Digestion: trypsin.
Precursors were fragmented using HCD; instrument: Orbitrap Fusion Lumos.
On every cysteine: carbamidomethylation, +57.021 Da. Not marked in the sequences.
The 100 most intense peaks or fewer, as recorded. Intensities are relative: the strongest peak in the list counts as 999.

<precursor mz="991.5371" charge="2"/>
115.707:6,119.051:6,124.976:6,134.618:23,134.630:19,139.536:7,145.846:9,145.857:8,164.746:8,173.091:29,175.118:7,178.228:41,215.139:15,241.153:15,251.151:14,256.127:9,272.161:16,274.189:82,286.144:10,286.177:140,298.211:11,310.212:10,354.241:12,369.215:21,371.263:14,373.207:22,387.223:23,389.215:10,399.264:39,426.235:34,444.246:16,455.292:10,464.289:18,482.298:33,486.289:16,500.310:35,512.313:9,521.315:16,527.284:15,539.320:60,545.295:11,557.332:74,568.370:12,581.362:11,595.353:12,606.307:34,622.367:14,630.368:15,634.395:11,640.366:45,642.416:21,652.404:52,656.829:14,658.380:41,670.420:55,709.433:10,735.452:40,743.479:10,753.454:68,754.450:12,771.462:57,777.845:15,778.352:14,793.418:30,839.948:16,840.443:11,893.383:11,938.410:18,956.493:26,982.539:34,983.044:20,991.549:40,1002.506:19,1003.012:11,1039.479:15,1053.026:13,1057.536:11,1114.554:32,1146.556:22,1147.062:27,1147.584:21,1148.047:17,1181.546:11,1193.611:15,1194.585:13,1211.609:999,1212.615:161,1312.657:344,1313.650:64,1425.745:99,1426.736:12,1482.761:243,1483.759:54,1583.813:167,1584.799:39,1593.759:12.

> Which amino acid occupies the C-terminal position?
R (arginine).

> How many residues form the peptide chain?
Residues: 18.

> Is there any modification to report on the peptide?
No modifications to list.

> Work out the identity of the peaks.
175.118: y1 +R
274.189: y2 +V
389.215: y3 +D
630.368: y5 +QL
793.418: y6 +Y
956.493: y7 +Y
1057.536: y8 +T
1114.554: y9 +G
1211.609: y10 +P
606.307: y10(2+)
1312.657: y11 +T
656.829: y11(2+)
1425.745: y12 +L
1482.761: y13 +G
1583.813: y14 +T
173.091: b2 +TA
286.177: b3 +L
399.264: b4 +L
500.310: b5 +T
557.332: b6 +G
670.420: b7 +L
771.462: b8 +T
1193.611: y10-18
1194.585: y10-17
839.948: y15-18(2+)
482.298: b5-18
539.320: b6-18
652.404: b7-18
753.454: b8-18
642.416: a7
982.539: precursor-18(2+)
215.139: int LT
272.161: int LTG
298.211: int ALL
369.215: int GLTP
373.207: int TGLT
840.443: y15-18(2+) M+1
983.044: precursor-18(2+) M+1
1212.615: y10 M+1
1313.650: y11 M+1
1483.759: y13 M+1

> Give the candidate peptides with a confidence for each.
TALLTGLTPGTYYQLDVR
Chance of being right: 0.99

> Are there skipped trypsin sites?
The peptide contains none.